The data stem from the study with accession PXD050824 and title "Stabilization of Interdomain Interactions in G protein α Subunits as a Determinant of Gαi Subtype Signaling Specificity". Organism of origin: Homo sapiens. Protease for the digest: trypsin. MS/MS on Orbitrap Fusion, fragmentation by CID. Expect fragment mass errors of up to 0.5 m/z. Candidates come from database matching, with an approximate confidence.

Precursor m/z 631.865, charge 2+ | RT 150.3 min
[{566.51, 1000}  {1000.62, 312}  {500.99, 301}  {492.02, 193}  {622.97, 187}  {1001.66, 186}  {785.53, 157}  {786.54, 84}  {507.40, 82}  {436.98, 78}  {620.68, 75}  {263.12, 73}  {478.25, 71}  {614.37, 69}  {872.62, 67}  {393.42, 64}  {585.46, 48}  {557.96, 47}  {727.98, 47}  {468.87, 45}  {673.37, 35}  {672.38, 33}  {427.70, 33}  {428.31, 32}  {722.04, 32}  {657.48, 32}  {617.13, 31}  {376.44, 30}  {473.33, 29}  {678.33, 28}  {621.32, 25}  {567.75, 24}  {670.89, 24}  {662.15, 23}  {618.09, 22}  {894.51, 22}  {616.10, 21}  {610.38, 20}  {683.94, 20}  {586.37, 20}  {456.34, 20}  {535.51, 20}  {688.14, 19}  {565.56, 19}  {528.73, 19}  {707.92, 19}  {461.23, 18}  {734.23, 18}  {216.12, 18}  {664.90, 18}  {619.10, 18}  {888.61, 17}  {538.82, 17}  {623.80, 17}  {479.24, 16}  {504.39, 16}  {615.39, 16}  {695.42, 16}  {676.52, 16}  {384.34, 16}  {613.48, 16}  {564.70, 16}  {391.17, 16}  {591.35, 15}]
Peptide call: [TMT6plex]-LIESLSQML - very high
Modified residues: a TMT 6/10/11-plex tag on the N-terminus
Chemical formula: C53[13C]4H100N11[15N]O17S
Backbone bonds with an ion: 5 of 8
Measured neutral mass: 1261.715 Da
Specificity: one end was not made by the enzyme
Order taken from the database: L1-E3, M8-L9
Marked peaks: [(1000.62, "b7"), (622.97, "parent-H2O^2"), (1001.66, "b7 M+1"), (785.53, "b5"), (786.54, "b5 M+1"), (263.12, "y2"), (478.25, "y4"), (872.62, "b6"), (585.46, "b3"), (672.38, "b4"), (428.31, "a2"), (678.33, "y6"), (586.37, "b3 M+1"), (479.24, "y4 M+1")]